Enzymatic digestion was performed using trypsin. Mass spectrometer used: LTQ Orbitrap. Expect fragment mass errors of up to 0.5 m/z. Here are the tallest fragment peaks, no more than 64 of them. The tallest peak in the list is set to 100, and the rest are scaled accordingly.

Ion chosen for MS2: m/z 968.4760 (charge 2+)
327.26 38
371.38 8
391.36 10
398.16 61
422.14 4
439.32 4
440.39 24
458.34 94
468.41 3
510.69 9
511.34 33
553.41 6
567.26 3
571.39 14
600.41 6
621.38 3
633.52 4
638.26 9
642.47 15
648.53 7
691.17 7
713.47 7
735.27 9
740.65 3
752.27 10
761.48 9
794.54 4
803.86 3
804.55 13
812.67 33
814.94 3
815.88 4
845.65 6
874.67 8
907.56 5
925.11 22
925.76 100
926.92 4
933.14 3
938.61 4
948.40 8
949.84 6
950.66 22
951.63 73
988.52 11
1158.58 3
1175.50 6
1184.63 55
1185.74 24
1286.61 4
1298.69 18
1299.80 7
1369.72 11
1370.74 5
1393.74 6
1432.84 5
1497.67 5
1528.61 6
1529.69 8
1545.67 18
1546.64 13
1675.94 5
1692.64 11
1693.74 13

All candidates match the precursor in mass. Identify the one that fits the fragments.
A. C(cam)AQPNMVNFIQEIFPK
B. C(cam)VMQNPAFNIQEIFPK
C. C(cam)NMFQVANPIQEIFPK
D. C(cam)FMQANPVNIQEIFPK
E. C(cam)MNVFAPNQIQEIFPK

Choose D, C(cam)FMQANPVNIQEIFPK. b and y ion matches: 11 for A, 10 for B, 9 for C, 19 for D and 9 for E.

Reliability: 99%
Peaks accounted for: 391.36 [y(3)], 633.52 [y(5)], 761.48 [y(6)], 874.67 [y(7)], 988.52 [y(8)], 1184.63 [y(10)], 1298.69 [y(11)], 1369.72 [y(12)], 1497.67 [y(13)], 814.94 [y(14)(2+)], 439.32 [b(3)], 567.26 [b(4)], 638.26 [b(5)], 752.27 [b(6)], 948.40 [b(8)], 1175.50 [b(10)], 1545.67 [b(13)], 1692.64 [b(14)], 422.14 [b(3)-NH3], 735.27 [b(6)-NH3], 1158.58 [b(10)-NH3], 1286.61 [b(11)-NH3], 1528.61 [b(13)-NH3], 1185.74 [y(10) iso1], 1299.80 [y(11) iso1], 1370.74 [y(12) iso1], 1546.64 [b(13) iso1], 1693.74 [b(14) iso1]